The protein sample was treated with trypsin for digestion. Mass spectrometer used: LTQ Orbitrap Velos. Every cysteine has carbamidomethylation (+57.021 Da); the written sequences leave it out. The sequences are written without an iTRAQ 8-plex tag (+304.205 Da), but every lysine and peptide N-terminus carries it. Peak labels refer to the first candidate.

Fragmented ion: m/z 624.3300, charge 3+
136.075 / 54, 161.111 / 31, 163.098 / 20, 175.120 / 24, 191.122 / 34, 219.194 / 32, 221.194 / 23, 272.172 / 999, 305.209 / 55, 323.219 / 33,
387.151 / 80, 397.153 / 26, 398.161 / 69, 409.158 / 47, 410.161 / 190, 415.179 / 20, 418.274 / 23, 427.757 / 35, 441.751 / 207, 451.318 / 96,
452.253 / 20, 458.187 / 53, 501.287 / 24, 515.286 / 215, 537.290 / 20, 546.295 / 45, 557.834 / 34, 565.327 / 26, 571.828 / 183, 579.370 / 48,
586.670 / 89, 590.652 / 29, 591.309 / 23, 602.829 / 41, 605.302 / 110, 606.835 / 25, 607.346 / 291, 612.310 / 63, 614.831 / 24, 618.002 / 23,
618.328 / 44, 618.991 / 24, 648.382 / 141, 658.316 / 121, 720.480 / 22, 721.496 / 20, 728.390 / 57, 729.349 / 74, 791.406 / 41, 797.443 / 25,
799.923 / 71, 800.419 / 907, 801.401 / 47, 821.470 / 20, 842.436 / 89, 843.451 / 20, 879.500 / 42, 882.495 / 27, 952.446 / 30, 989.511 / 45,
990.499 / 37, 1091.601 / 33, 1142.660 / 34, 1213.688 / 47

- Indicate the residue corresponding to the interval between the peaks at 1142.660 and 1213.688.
  The gap is 71.028, which matches alanine (A), residue mass 71.037.

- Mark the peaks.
  - y1, 175.120
- y2, 272.172
- int(PSSD), 387.151
- b5++, 441.751
- b6++, 515.286
- b7++, 571.828
- b8++, 607.346
- y11++, 612.310
- prec-H2O+++, 618.328
- b3, 648.382
- y6, 658.316
- y7, 729.349
- b12-H2O++, 791.406
- b12++, 800.419
- y8, 842.436
- b5, 882.495
- y9, 989.511
- b7, 1142.660
- b8, 1213.688

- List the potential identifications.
  TIEPHFIAPSSDPR
ID confidence: highly likely

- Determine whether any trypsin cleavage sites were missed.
  None.

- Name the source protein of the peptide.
  riboflavin kinase (RFK, B7G3A9), residues 124 to 137.

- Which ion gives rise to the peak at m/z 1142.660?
  The ion at m/z 1142.660 is b7, corresponding to the first 7 residues (TIEPHFI), charge 1+.